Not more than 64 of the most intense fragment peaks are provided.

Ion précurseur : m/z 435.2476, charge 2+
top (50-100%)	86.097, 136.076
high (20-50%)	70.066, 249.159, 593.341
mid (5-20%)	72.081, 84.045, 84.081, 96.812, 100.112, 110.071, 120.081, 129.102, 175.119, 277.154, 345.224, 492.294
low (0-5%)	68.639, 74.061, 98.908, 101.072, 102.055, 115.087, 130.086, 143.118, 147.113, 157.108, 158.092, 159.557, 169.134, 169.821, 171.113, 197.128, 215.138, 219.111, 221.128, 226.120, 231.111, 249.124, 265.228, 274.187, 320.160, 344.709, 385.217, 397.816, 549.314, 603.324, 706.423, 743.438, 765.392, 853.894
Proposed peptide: YLTFAVR (0.99)
Molecular formula: C42H64N10O10; Bond coverage: 6 of 6; Protein match: Repulsive guidance molecule A (RGMA, Q96B86); Position in protein: 289-295; Taxon: Homo sapiens; Neutral mass: 868.481 Da; Order taken from the database: none
Assignments:
- Imm-Y, 136.076
- Imm-L/I, 86.097
- y5+, 593.341
- a2+, 249.159
- y1+, 175.119
- Imm-F, 120.081
- Imm-V, 72.081
- y3+, 345.224
- y4+, 492.294
- b2+, 277.154
- y1-NH3+, 158.092
- y6+, 706.423
- internal AV-CO, 143.118
- internal TFA, 320.160
- internal TF-CO, 221.128
- internal TF, 249.124
- internal LT-H2O, 197.128
- y1-H2O+, 157.108
- Imm-T, 74.061
- y6-H2O++, 344.709
- internal LT, 215.138
- internal AV, 171.113
- internal FA, 219.111
- internal TF-H2O, 231.111
- y2+, 274.187

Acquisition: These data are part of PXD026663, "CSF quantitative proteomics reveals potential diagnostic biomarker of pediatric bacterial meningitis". Organism(s): Homo sapiens. Label-free proteomics of cerebrospinal fluid from children with bacterial meningitis, viral meningitis and non-infected hospital controls. The aim is to find proteins that distinguish bacterial meningitis from the other groups as diagnostic biomarkers. Experimental condition: material: cerebrospinal fluid. Enzyme: trypsin. Recorded on Q Exactive. The software merged each recognised isotope cluster into one peak at charge 1.